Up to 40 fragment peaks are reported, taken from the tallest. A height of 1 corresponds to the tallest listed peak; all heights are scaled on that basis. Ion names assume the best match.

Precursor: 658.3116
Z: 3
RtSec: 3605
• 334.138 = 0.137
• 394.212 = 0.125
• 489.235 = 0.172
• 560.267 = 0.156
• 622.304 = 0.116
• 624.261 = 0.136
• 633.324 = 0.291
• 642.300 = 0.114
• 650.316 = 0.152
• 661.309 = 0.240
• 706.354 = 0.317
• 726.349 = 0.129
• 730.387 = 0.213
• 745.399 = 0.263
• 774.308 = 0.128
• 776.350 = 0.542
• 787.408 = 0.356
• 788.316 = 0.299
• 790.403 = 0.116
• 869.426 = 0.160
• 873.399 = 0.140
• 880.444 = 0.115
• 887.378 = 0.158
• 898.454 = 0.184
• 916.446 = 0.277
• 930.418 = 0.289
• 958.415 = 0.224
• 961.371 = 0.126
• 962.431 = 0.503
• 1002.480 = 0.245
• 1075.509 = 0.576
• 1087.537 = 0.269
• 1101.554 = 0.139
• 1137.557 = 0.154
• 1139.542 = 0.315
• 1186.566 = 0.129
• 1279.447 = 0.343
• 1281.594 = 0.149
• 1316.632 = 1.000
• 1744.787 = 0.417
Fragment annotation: none made
Candidate sequences: no reliable match
Precursor neutral mass: 1971.913 Da

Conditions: The specimen is from Homo sapiens. The sample: material: esophageal biopsy. Digested with trypsin. The spectra were recorded on timsTOF Pro 2.